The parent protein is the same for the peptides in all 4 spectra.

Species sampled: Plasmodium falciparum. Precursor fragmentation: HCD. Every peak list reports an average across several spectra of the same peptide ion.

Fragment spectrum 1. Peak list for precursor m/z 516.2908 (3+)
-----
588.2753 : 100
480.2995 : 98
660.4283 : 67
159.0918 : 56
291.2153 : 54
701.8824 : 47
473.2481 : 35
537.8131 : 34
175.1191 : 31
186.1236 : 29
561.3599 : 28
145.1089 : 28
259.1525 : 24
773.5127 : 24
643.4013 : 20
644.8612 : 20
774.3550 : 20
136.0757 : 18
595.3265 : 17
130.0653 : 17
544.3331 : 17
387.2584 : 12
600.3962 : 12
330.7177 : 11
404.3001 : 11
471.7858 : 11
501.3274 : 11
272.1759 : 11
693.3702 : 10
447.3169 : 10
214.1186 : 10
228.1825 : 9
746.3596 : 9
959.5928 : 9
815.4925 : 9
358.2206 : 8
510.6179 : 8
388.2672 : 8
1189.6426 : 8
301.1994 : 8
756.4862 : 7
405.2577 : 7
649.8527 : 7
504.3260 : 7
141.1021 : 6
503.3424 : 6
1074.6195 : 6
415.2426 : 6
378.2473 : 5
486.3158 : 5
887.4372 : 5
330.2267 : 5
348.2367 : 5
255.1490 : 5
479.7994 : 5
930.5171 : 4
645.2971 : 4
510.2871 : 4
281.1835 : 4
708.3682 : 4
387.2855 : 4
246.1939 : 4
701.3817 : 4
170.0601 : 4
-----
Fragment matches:
- 145.1089: whole tag
- 159.0918: immonium W
- 175.1191: y1
- 186.1236: internal VN-CO
- 214.1186: internal VN
- 259.1525: b1
- 281.1835: y3^2+
- 330.2267: a2
- 330.7177: y4^2+
- 358.2206: b2
- 387.2584: y5^2+
- 447.3169: y2
- 471.7858: y6-NH3^2+
- 473.2481: b3
- 480.2995: y6^2+
- 486.3158: internal VNK(itraq4)
- 510.2871: prec-H2O^3+
- 510.6179: prec-NH3^3+
- 537.8131: y7^2+
- 544.3331: y3-NH3
- 561.3599: y3
- 588.2753: b4
- 595.3265: y8^2+
- 643.4013: y4-NH3
- 644.8612: y9^2+
- 660.4283: y4
- 746.3596: a5
- 756.4862: y5-NH3
- 773.5127: y5
- 774.3550: b5
- 887.4372: b6
- 959.5928: y6
- 1074.6195: y7
- 1189.6426: y8
Top hit: (itraq4)-NVDDWIVNK(itraq4)R - almost certain

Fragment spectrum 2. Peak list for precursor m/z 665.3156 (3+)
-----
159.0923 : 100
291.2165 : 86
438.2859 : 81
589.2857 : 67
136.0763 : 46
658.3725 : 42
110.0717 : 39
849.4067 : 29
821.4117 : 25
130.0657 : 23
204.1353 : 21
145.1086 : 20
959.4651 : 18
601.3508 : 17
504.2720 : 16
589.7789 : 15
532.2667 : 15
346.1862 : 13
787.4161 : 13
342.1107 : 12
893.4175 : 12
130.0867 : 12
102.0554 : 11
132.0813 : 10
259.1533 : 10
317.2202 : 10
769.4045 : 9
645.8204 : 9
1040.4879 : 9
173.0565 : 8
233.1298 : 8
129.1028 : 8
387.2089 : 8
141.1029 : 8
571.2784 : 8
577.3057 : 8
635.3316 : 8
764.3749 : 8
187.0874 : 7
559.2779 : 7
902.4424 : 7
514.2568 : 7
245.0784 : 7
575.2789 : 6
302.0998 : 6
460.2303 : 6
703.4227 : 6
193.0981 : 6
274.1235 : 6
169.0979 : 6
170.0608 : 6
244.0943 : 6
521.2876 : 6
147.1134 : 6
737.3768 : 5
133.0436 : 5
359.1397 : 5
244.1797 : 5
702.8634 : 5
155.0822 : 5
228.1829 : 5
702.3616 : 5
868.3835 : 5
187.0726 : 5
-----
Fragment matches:
- 102.0554: immonium E
- 136.0763: immonium Y
- 145.1086: whole tag
- 155.0822: internal GP
- 159.0923: immonium W
- 173.0565: internal GD
- 187.0726: internal EG
- 245.0784: internal DE
- 259.1533: b1
- 274.1235: internal SW
- 291.2165: y1
- 302.0998: internal GDE
- 346.1862: b2
- 359.1397: internal WGD
- 438.2859: y2
- 504.2720: a3
- 514.2568: b3-H2O
- 532.2667: b3
- 571.2784: b4-H2O
- 589.2857: b4
- 601.3508: y3
- 658.3725: y4
- 769.4045: y5-H2O
- 787.4161: y5
- 821.4117: a6
- 849.4067: b6
- 902.4424: y6
- 959.4651: y7
Top hit: (itraq4)-NSWGPYWGDEGYFK(itraq4) - almost certain

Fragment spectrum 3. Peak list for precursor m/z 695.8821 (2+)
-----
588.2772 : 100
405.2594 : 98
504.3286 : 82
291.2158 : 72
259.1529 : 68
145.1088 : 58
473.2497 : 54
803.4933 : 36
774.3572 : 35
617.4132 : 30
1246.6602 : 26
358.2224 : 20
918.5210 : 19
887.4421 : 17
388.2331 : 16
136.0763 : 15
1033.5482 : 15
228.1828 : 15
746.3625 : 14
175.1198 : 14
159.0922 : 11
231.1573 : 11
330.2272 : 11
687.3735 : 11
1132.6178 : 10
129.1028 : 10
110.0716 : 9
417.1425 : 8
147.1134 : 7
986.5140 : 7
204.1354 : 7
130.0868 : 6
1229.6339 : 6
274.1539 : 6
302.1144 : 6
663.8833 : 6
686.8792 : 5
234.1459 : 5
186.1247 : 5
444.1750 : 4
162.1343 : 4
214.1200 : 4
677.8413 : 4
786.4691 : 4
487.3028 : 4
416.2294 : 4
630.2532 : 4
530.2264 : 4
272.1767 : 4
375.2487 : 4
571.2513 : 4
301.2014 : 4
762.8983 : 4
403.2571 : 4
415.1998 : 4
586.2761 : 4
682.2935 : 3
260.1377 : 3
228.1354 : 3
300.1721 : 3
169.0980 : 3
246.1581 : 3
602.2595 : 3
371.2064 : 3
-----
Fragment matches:
- 145.1088: whole tag
- 159.0922: immonium W
- 186.1247: internal VN-CO
- 214.1200: internal VN
- 231.1573: a1
- 259.1529: b1
- 272.1767: internal WI-CO
- 291.2158: y1
- 300.1721: internal WI
- 302.1144: internal DW
- 330.2272: a2
- 358.2224: b2
- 388.2331: y2-NH3
- 405.2594: y2
- 415.1998: internal DWI
- 417.1425: internal DDW
- 473.2497: b3
- 487.3028: y3-NH3
- 504.3286: y3
- 530.2264: internal DDWI
- 571.2513: b4-NH3
- 588.2772: b4
- 617.4132: y4
- 686.8792: prec-H2O^2+
- 687.3735: prec-NH3^2+
- 746.3625: a5
- 774.3572: b5
- 786.4691: y5-NH3
- 803.4933: y5
- 887.4421: b6
- 918.5210: y6
- 986.5140: b7
- 1033.5482: y7
- 1132.6178: y8
Top hit: (itraq4)-NVDDWIVNK(itraq4) - almost certain

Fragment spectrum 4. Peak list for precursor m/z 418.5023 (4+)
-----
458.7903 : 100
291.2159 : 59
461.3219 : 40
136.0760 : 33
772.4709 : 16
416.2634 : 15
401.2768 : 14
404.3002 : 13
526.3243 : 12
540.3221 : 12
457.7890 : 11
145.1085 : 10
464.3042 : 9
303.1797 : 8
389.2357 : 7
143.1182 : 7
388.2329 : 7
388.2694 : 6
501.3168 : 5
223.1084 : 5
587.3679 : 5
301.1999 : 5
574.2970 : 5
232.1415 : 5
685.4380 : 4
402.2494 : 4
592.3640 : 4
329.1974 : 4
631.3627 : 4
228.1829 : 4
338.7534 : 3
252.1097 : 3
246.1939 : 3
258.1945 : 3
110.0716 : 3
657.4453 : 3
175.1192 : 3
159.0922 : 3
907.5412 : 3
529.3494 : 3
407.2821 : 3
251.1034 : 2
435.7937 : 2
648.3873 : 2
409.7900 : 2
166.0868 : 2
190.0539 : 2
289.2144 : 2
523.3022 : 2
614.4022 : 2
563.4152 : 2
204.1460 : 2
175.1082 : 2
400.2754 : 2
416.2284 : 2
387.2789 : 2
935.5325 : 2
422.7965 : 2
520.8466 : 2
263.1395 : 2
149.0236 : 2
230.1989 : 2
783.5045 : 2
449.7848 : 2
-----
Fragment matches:
- 136.0760: immonium Y
- 145.1085: whole tag
- 204.1460: a1
- 232.1415: b1
- 291.2159: y1
- 303.1797: b2
- 388.2329: internal K(itraq4)D
- 388.2694: a3
- 401.2768: b5^2+
- 404.3002: y2
- 416.2634: b3
- 449.7848: b6-H2O^2+
- 458.7903: b6^2+
- 461.3219: y3
- 501.3168: internal LK(itraq4)D
- 529.3494: b4
- 540.3221: b7^2+
- 592.3640: y4
- 614.4022: internal LLK(itraq4)D
Top hit: (itraq4)-SALLK(itraq4)DYMGLK(itraq4) - almost certain

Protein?
Serine-repeat antigen protein 5 (SERA5, Q9TY95).

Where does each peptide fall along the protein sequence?
SALLKDYMGLK (113-123), NVDDWIVNK (500-508), NVDDWIVNKR (500-509), NSWGPYWGDEGYFK (787-800).

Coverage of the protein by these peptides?
A total of 35 of 997 residues (4%).